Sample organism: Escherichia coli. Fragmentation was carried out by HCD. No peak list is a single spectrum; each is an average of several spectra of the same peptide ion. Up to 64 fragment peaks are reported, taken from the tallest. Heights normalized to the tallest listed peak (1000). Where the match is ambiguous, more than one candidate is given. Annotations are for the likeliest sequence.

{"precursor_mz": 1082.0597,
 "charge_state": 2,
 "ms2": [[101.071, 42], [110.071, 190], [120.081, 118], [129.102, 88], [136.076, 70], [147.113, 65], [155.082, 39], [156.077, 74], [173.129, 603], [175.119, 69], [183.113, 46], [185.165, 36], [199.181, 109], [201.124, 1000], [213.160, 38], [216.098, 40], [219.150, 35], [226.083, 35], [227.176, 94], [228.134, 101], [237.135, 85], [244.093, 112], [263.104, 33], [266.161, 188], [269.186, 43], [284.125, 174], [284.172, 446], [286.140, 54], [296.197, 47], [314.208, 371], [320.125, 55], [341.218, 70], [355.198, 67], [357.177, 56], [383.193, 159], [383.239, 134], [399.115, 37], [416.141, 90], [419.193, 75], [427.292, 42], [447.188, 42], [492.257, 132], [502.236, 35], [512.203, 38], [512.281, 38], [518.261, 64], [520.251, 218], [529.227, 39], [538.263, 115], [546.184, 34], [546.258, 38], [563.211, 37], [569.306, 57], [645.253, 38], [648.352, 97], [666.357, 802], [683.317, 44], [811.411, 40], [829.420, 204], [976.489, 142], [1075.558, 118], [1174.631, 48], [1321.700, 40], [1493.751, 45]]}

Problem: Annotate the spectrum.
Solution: 147.113 y1 | 284.172 y2 | 383.239 y3 | 512.281 y4 | 569.306 y5 | 666.357 y6 | 829.420 y7 | 976.489 y8 | 1075.558 y9 | 1174.631 y10 | 1321.700 y11 | 1493.751 y13 | 201.124 b2 | 314.208 b3 | 427.292 b4 | 129.102 y1-H2O | 266.161 y2-H2O | 648.352 y6-H2O | 811.411 y7-H2O | 183.113 b2-H2O | 296.197 b3-H2O | 173.129 a2 | 155.082 int(PG) | 185.165 int(VI-CO) | 199.181 int(IL-CO) | 213.160 int(VI) | 216.098 int(NE-CO) | 226.083 int(NE-H2O) | 227.176 int(IL) | 228.134 int(LN) | 237.135 int(VH) | 244.093 int(NE) | 263.104 int(DF) | 284.125 int(PGE) | 286.140 int(GEV) | 320.125 int(GDF) | 341.218 int(ILN) | 357.177 int(LNE) | 383.193 int(PGEV) | 416.141 int(NEGD) | 419.193 int(GDFV) | 447.188 int(YPGE) | 520.251 int(PGEVH) | 110.071 imm H | 120.081 imm F | 136.076 imm Y

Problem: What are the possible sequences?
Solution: TVILNEGDFVVFYPGEVHK
Certainty: very high, 99%

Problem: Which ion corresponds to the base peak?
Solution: The signal at m/z 201.124 is annotated b2: the first 2 residues (TV), charge 1+.